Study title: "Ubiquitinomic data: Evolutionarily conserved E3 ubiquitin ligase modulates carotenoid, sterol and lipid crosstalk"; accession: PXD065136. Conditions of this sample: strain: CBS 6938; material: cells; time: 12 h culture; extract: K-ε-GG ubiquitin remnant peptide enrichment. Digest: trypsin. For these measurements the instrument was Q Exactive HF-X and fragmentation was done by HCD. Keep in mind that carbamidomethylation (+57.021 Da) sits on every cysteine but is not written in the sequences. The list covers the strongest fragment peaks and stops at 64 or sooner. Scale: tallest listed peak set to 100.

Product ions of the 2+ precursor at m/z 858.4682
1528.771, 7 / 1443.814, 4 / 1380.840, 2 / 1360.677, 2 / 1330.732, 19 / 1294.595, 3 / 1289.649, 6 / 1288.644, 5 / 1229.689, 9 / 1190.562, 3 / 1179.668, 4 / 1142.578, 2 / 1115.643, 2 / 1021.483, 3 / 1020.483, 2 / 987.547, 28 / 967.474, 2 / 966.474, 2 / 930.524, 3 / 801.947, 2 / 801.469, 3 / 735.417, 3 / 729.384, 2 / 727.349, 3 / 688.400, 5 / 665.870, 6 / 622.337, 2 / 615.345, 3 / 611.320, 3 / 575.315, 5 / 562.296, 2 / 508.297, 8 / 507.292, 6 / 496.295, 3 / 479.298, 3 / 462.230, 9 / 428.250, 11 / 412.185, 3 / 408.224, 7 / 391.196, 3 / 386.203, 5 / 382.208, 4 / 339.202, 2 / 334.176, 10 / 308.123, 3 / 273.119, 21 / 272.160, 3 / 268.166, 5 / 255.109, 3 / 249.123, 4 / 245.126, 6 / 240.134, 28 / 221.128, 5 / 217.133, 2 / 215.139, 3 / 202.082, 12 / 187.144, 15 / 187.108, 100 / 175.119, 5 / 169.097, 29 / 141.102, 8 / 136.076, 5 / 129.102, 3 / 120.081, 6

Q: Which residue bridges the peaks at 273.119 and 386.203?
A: The residue matching the gap of 113.084 is leucine or isoleucine (L/I), residue mass 113.084.

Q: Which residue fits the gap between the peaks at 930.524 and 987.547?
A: The spacing of 57.023 matches glycine (G), whose residue mass is 57.021.

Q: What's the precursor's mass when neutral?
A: 1714.922 Da. Working: subtract the proton mass 1.00728 from the m/z, then multiply by 2.

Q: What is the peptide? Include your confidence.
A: NSAITK(+114.04)GELLLSAER
ID confidence: 99%

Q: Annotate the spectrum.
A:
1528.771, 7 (?) / 1443.814, 4 (y12) / 1380.840, 2 (?) / 1360.677, 2 (?) / 1330.732, 19 (y11) / 1294.595, 3 (?) / 1289.649, 6 (?) / 1288.644, 5 (?) / 1229.689, 9 (y10) / 1190.562, 3 (?) / 1179.668, 4 (?) / 1142.578, 2 (?) / 1115.643, 2 (?) / 1021.483, 3 (?) / 1020.483, 2 (?) / 987.547, 28 (y9) / 967.474, 2 (?) / 966.474, 2 (?) / 930.524, 3 (y8) / 801.947, 2 (?) / 801.469, 3 (?) / 735.417, 3 (?) / 729.384, 2 (b6) / 727.349, 3 (?) / 688.400, 5 (y6) / 665.870, 6 (y11++) / 622.337, 2 (?) / 615.345, 3 (y10++) / 611.320, 3 (?) / 575.315, 5 (y5) / 562.296, 2 (?) / 508.297, 8 (?) / 507.292, 6 (?) / 496.295, 3 (?) / 479.298, 3 (?) / 462.230, 9 (y4) / 428.250, 11 (?) / 412.185, 3 (?) / 408.224, 7 (?) / 391.196, 3 (?) / 386.203, 5 (b4) / 382.208, 4 (?) / 339.202, 2 (?) / 334.176, 10 (?) / 308.123, 3 (?) / 273.119, 21 (b3) / 272.160, 3 (internal SAI) / 268.166, 5 (?) / 255.109, 3 (b3-H2O) / 249.123, 4 (?) / 245.126, 6 (a3) / 240.134, 28 (?) / 221.128, 5 (?) / 217.133, 2 (?) / 215.139, 3 (?) / 202.082, 12 (b2) / 187.144, 15 (?) / 187.108, 100 (?) / 175.119, 5 (y1) / 169.097, 29 (?) / 141.102, 8 (?) / 136.076, 5 (?) / 129.102, 3 (?) / 120.081, 6 (?)